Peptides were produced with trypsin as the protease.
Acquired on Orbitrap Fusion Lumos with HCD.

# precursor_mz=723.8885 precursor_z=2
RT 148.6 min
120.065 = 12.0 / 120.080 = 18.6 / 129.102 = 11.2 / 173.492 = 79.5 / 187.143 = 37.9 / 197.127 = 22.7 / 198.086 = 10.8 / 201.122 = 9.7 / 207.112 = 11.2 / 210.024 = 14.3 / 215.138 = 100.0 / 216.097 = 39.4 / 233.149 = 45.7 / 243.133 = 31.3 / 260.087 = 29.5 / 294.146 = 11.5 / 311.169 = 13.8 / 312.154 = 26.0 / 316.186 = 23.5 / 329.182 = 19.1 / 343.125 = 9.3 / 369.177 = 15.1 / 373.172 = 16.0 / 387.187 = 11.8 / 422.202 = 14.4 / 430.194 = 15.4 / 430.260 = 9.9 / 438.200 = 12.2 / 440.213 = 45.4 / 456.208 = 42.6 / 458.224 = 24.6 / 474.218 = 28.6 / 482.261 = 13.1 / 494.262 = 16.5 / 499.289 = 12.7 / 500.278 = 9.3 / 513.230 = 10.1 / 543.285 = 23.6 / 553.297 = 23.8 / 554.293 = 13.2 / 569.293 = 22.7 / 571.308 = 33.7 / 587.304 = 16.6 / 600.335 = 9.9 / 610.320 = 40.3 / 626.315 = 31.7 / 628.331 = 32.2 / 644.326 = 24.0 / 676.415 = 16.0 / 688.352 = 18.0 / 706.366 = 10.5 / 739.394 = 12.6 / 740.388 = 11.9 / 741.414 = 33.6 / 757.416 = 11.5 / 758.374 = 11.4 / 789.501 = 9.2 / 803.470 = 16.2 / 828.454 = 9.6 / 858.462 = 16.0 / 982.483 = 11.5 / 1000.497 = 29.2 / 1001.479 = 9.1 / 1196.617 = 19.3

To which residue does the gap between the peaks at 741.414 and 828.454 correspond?
A residue mass of 87.032, that of serine (S), matches the observed gap of 87.040.

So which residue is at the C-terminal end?
It is threonine (T).

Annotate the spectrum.
y(1) = 120.065 | int(SQ-H2O) = 198.086 | int(IS) = 201.122 | a(2) = 215.138 | int(SQ) = 216.097 | y(2) = 233.149 | b(2) = 243.133 | int(SGD) = 260.087 | int(ISQ-H2O) = 311.169 | b(3)-H2O = 312.154 | y(3)-H2O = 316.186 | int(ISQ) = 329.182 | int(ISGD) = 373.172 | int(GDIT) = 387.187 | b(4)-H2O = 440.213 | b(4) = 458.224 | b(5)-H2O = 553.297 | b(5) = 571.308 | a(6) = 600.335 | b(6)-H2O = 610.320 | b(6) = 628.331 | y(7)-H2O = 688.352 | y(7) = 706.366 | b(7) = 741.414 | b(8) = 828.454 | y(9)-H2O = 858.462 | b(10)-H2O = 982.483 | b(10) = 1000.497 | b(12)-H2O = 1196.617

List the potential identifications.
EISQLGISGDITLT
ID confidence: high, 99%
Other contenders: -